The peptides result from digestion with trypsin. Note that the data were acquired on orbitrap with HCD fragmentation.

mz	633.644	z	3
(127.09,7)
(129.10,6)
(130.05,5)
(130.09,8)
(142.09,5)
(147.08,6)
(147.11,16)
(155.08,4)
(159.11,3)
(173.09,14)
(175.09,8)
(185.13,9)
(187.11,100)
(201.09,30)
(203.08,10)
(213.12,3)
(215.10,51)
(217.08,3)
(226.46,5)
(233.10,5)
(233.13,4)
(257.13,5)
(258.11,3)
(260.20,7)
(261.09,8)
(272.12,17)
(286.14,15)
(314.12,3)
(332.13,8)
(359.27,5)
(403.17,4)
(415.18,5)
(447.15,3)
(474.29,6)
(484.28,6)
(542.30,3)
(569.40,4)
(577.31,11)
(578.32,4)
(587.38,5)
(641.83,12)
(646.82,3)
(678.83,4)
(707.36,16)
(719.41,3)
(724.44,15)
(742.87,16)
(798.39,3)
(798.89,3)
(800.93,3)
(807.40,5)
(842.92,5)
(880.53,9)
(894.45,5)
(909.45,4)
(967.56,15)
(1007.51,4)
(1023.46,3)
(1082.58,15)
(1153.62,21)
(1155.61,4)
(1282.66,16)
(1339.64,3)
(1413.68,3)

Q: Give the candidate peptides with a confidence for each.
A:
#1 DVAEAMEADSGVHLDVLK (prob. 99%)

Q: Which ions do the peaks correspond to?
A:
- 187.11: a2
- 215.10: b2
- 201.09: int(AE)
- 1153.62: y11
- 272.12: int(AEA)
- 147.11: y1
- 1282.66: y12
- 707.36: y13^2+
- 742.87: y14^2+
- 967.56: y9
- 1082.58: y10
- 724.44: y6
- 286.14: b3
- 173.09: int(AE-CO)
- 641.83: y12^2+
- 577.31: y11^2+
- 203.08: int(AM)
- 880.53: y8
- 261.09: int(ME)
- 130.09: y1-NH3
- 175.09: int(AM-CO)
- 332.13: int(EAM)
- 260.20: y2
- 129.10: y1-H2O
- 474.29: y4
- 484.28: y9^2+
- 587.38: y5
- 359.27: y3
- 415.18: b4
- 233.10: int(ME-CO)
- 842.92: y16^2+
- 807.40: y15^2+
- 403.17: int(AEAM)
- 447.15: int(MEAD)
- 798.89: y15-H2O^2+ 13C
- 798.39: y15-H2O^2+
- 314.12: int(EAM-H2O)

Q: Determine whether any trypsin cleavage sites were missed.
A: None present.

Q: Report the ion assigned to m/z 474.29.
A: m/z 474.29 represents y4, namely the last 4 residues (DVLK), charge 1+.

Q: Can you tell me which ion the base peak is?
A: The peak at m/z 187.11 is assigned to a2, which represents the first 2 residues (DV), charge 1+, minus CO.

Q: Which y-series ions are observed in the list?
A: y1, y2, y3, y4, y5, y6, y8, y9, y10, y11, y12, y13, y14, y15 and y16.